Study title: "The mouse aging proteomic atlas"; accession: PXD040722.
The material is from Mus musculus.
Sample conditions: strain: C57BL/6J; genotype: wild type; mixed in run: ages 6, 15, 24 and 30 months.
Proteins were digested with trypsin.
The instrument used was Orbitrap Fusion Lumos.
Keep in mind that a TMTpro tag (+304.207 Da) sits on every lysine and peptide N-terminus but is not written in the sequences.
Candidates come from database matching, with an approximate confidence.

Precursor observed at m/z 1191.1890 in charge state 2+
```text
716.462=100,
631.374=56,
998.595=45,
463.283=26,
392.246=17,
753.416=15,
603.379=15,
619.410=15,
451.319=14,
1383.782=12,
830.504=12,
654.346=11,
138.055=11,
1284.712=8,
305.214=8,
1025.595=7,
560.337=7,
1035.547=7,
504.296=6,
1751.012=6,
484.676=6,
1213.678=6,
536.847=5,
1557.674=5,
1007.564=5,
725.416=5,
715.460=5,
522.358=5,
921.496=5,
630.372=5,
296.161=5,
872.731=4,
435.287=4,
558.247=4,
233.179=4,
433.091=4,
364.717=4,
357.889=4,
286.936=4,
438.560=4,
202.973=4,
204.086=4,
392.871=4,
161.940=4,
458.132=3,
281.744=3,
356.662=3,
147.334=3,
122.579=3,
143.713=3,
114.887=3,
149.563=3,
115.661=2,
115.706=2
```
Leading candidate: SAPAPPTVSTAVPANPPAK [very strong, 99%]
Molecular formula: C95[13C]14H179N23[15N]4O31
Backbone bonds with an ion: 13 of 18
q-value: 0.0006
Organism: Mus musculus
Precursor neutral mass: 2380.363 Da
Cleavage: one end was not made by the enzyme
Explained peaks:
```text
716.462=100 <y4>,
631.374=56 <b4>,
998.595=45 <y7>,
463.283=26 <b2>,
392.246=17 <b1>,
753.416=15 <?>,
603.379=15 <a4>,
619.410=15 <y3>,
451.319=14 <y1>,
1383.782=12 <b12>,
830.504=12 <y5>,
654.346=11 <?>,
138.055=11 <?>,
1284.712=8 <b11>,
305.214=8 <cleaved tag>,
1025.595=7 <b8>,
560.337=7 <b3>,
1035.547=7 <?>,
504.296=6 <?>,
1751.012=6 <y15>,
484.676=6 <?>,
1213.678=6 <b10>,
536.847=5 <?>,
1557.674=5 <?>,
1007.564=5 <?>,
725.416=5 <?>,
715.460=5 <?>,
522.358=5 <y2>,
921.496=5 <?>,
630.372=5 <?>,
296.161=5 <PPT internal>,
872.731=4 <?>,
435.287=4 <a2>,
558.247=4 <?>,
233.179=4 <?>,
433.091=4 <?>,
364.717=4 <?>,
357.889=4 <?>,
286.936=4 <?>,
438.560=4 <?>,
202.973=4 <?>,
204.086=4 <?>,
392.871=4 <?>,
161.940=4 <?>,
458.132=3 <?>,
281.744=3 <?>,
356.662=3 <?>,
147.334=3 <?>,
122.579=3 <?>,
143.713=3 <?>,
114.887=3 <?>,
149.563=3 <?>,
115.661=2 <?>,
115.706=2 <?>
```